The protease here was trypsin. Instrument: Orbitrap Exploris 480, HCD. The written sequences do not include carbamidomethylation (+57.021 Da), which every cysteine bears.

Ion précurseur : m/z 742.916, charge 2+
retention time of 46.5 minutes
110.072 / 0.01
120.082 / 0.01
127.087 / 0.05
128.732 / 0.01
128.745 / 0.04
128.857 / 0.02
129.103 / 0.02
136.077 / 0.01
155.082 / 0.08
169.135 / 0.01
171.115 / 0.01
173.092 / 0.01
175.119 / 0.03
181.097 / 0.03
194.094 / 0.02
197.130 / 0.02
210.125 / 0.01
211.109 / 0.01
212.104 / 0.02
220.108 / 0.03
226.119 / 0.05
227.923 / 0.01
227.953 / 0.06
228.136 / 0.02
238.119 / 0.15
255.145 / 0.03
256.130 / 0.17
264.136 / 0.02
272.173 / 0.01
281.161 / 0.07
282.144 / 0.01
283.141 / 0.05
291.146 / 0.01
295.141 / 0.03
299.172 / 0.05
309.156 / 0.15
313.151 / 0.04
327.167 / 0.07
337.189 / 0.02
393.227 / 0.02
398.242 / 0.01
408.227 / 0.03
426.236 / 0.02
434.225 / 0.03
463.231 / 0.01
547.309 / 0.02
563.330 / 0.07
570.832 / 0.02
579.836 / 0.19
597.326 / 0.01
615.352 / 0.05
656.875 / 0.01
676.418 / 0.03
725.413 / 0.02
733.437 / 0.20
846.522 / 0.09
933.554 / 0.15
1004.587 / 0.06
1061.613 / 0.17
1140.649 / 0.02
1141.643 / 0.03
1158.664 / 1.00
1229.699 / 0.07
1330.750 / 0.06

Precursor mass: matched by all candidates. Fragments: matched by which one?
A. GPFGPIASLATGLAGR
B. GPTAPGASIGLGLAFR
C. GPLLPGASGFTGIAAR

Answer: B (GPTAPGASIGLGLAFR).

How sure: 99%
Peak labels:
120.082	imm(F)
127.087	a2
155.082	b2
171.115	internal-IG
173.092	internal-TA
175.119	y1
226.119	internal-APG
228.136	a3
238.119	b3-H2O
256.130	b3
299.172	a4
309.156	b4-H2O
313.151	internal-PGAS
327.167	b4
393.227	y3
426.236	internal-PGASI
463.231	b6-H2O
563.330	y5
570.832	y12-H2O^2+
579.836	y12^2+
615.352	y13^2+
656.875	y14-H2O^2+
676.418	y6
733.437	y7
846.522	y8
933.554	y9
1004.587	y10
1061.613	y11
1140.649	y12-H2O
1141.643	y12-NH3
1158.664	y12
1229.699	y13
1330.750	y14